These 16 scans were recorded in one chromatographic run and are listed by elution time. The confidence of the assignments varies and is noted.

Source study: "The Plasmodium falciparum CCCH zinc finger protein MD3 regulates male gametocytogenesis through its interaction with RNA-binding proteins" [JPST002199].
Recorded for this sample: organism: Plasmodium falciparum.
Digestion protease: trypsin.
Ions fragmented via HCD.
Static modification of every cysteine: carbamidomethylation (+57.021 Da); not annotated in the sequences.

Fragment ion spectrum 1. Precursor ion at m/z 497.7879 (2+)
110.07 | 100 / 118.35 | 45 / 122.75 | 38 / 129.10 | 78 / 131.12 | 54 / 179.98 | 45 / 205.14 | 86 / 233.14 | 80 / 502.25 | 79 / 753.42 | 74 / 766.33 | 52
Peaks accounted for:
502.25,y4
129.10,y1-H2O
110.07,immonium H
Plausible peptides:
- KKVHEPEK (0.45)

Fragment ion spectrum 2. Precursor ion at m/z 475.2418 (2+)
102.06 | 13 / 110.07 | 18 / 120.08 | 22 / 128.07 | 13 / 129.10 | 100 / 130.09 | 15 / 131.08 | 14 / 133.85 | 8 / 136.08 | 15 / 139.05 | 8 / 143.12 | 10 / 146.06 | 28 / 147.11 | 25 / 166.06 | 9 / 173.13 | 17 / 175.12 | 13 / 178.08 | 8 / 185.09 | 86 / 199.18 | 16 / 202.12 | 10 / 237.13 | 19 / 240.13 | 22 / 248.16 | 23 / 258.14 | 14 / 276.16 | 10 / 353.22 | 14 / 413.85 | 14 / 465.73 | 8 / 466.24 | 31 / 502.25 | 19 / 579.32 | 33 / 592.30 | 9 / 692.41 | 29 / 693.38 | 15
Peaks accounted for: -
Plausible peptides: unidentified

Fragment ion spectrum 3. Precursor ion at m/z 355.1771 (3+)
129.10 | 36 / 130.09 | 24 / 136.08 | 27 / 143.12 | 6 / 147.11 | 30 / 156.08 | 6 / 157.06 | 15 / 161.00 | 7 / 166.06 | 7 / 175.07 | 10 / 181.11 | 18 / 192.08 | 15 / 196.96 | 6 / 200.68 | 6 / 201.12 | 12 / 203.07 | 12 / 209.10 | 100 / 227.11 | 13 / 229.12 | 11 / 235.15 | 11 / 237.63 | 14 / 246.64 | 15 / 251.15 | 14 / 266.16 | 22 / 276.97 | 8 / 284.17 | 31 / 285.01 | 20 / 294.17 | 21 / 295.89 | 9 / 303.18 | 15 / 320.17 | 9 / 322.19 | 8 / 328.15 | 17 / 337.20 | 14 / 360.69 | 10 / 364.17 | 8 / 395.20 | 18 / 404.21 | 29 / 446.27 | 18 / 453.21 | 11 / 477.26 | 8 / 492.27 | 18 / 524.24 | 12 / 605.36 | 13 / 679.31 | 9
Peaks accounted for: -
Plausible peptides: unknown

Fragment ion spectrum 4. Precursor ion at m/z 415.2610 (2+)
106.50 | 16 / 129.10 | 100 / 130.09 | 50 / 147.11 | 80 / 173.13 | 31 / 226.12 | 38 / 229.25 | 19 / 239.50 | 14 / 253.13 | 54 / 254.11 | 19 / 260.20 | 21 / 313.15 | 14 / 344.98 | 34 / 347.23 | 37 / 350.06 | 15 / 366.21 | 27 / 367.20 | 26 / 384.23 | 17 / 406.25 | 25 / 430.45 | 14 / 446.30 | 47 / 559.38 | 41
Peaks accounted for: -
Plausible peptides: no confident match

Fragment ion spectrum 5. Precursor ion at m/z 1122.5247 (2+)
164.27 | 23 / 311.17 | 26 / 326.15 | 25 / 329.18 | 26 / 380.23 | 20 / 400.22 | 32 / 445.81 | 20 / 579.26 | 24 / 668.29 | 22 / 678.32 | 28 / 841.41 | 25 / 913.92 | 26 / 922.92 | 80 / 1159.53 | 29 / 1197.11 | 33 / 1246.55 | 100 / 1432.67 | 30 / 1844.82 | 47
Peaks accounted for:
579.26,y5
678.32,y6 +V
841.41,y7 +Y
1159.53,y10 +FGN
1246.55,y11 +S
1432.67,y13 +SV
1844.82,y18
922.92,y18²⁺
329.18,b3 +ITN
400.22,b4 +A
913.92,y18-H2O²⁺
311.17,b3-H2O
326.15,PGGN internal
Plausible peptides:
- ITNAPGGNSSVSFGNYVDTESK (0.90)
PTMs: none | Calculated mass: 2243.0342 Da

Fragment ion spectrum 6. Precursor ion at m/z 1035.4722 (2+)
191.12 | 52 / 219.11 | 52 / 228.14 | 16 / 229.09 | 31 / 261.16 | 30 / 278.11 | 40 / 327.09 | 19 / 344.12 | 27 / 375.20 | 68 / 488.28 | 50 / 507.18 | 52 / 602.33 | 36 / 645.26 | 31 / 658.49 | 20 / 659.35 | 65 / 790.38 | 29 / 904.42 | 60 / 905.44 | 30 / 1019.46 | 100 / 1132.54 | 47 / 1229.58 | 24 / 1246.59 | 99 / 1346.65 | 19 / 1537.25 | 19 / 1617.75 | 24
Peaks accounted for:
261.16,y2 +NK
375.20,y3 +N
488.28,y4 +I
602.33,y5 +N
659.35,y6 +G
904.42,y8 +NM
1019.46,y9 +D
1132.54,y10 +I
1246.59,y11 +N
219.11,b2 +AF
191.12,a2
228.14,NI internal
229.09,NN internal
278.11,YN internal
344.12,NND internal
507.18,YNND internal
Plausible peptides:
- AFYNNDVNIDNMGNINNK (0.99)
PTMs: none | Calculated mass: 2068.9273 Da

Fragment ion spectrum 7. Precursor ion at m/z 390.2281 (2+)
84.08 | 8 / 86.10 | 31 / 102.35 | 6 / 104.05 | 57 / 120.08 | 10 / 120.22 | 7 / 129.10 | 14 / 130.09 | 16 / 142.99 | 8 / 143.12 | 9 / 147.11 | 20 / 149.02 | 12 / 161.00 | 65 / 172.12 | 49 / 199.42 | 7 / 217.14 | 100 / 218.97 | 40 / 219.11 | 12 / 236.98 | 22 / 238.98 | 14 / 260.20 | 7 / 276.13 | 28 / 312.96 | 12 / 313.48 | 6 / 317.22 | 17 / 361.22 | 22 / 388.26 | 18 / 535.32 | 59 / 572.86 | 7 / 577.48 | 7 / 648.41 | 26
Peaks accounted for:
147.11,y1 +K
260.20,y2 +I
317.22,y3 +G
388.26,y4 +A
535.32,y5 +F
648.41,y6 +I
129.10,y1-H2O
130.09,y1-NH3
217.14,a2
276.13,FAG internal
84.08,immonium K-NH3
86.10,immonium L/I
104.05,immonium M
120.08,immonium F
Plausible peptides:
- MIFAGIK (0.90)
- MIFAGLK (0.05)
Leucine and isoleucine cannot be told apart here.
PTMs: none | Calculated mass: 778.4411 Da

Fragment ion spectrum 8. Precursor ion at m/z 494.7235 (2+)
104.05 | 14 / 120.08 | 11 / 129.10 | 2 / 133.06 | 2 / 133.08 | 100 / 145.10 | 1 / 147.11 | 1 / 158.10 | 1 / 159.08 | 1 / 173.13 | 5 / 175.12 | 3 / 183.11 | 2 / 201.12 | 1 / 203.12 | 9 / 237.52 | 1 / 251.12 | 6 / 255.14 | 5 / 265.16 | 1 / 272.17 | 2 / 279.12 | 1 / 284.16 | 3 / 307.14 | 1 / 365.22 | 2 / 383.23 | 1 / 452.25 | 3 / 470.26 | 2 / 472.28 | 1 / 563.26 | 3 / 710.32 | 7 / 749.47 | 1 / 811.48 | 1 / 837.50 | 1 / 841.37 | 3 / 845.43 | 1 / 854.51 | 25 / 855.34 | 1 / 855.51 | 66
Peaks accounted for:
175.12,y1 +R
563.26,y4 +MQE
710.32,y5 +F
841.37,y6 +M
279.12,b2 +FM
251.12,a2
120.08,immonium F
Plausible peptides:
- FMFMQER (0.75)

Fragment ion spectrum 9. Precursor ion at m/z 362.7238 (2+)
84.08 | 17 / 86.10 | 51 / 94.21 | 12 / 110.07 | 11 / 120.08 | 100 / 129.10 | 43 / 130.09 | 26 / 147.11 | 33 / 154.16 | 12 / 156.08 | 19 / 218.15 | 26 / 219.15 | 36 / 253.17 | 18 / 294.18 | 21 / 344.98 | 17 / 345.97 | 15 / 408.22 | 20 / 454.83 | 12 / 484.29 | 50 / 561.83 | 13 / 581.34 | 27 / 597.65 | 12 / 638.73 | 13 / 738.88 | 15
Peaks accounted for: -
Plausible peptides: unknown

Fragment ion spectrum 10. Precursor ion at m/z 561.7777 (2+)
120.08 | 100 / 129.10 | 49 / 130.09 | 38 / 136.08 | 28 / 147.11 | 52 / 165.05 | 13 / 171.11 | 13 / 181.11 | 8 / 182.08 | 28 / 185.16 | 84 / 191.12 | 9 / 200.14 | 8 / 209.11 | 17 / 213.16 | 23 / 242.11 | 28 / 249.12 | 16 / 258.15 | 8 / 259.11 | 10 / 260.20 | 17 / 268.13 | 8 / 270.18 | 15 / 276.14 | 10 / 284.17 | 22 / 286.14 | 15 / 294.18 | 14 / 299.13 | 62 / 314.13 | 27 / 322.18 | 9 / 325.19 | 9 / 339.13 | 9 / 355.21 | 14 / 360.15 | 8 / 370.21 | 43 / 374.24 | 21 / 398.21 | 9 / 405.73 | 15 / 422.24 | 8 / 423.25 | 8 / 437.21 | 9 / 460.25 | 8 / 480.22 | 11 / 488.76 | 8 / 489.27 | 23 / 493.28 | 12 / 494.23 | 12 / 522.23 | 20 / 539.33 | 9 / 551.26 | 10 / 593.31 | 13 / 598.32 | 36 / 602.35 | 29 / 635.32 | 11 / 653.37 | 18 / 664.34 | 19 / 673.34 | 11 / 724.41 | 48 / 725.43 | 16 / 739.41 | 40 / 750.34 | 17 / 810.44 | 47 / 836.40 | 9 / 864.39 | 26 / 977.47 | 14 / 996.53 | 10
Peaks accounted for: -
Plausible peptides: unidentified

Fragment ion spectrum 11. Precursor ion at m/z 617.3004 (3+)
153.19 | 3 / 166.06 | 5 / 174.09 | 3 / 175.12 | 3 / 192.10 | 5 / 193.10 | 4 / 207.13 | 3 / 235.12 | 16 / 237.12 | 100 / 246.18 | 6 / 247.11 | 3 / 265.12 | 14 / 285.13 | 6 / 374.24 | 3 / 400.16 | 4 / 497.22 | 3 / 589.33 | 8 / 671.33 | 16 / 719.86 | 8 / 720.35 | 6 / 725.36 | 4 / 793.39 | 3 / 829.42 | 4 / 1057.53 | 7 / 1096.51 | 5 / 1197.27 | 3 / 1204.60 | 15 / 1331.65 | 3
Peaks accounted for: -
Plausible peptides: not identified

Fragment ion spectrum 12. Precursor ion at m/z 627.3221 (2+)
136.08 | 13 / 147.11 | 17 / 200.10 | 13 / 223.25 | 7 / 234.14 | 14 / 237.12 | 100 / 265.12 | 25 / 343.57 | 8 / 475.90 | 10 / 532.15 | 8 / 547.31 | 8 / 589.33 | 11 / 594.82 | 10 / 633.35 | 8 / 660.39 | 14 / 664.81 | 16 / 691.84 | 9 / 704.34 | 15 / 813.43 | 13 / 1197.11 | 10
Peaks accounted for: -
Plausible peptides: unassigned

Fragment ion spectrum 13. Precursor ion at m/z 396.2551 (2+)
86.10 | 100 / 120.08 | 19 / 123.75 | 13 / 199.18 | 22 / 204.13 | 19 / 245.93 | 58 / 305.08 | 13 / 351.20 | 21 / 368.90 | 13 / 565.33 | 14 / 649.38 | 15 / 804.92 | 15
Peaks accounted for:
204.13,y2 +GK
351.20,y3 +F
565.33,y5 +TI
199.18,a2
86.10,immonium L/I
120.08,immonium F
Plausible peptides:
- ILTIFGK (0.65)

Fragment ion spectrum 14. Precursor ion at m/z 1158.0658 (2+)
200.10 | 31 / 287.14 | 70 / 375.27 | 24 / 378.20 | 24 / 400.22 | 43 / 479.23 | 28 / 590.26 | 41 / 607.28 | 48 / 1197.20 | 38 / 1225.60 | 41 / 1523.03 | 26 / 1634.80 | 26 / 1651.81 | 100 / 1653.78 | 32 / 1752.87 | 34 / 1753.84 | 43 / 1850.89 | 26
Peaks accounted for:
479.23,y4
607.28,y5 +Q
1225.60,y10
1651.81,y14
1752.87,y15 +T
400.22,b4
590.26,y5-NH3
1634.80,y14-NH3
200.10,QA internal
287.14,SQA internal
Plausible peptides:
- ISQAYTPTLDDYNLIQNMSK (0.90)
PTMs: none | Calculated mass: 2314.1151 Da

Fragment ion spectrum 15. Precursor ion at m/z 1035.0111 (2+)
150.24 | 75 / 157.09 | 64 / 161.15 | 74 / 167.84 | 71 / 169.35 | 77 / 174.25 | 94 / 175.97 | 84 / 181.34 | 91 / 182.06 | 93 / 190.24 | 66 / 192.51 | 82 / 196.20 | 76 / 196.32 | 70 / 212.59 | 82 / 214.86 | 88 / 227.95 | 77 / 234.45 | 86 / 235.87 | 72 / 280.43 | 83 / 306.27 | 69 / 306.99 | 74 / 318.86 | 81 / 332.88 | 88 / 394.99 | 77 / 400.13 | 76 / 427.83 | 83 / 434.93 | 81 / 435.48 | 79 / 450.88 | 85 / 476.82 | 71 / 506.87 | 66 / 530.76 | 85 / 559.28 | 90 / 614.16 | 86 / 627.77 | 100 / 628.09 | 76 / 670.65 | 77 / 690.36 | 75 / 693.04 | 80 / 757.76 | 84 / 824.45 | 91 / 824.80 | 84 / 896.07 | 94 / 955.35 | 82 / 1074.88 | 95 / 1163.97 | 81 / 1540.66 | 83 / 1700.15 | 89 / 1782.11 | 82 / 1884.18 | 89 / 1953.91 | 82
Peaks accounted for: -
Plausible peptides: unknown

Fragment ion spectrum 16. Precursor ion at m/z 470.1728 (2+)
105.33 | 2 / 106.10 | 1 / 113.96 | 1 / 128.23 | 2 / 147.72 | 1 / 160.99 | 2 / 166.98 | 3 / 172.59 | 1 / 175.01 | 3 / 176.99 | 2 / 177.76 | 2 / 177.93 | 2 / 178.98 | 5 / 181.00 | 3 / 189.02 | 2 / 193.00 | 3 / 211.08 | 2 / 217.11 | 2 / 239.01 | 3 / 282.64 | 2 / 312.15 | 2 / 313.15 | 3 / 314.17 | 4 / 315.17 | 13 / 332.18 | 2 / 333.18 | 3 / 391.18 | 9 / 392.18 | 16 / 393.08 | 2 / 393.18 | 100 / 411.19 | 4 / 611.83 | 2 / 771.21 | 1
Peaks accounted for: -
Plausible peptides: no reliable match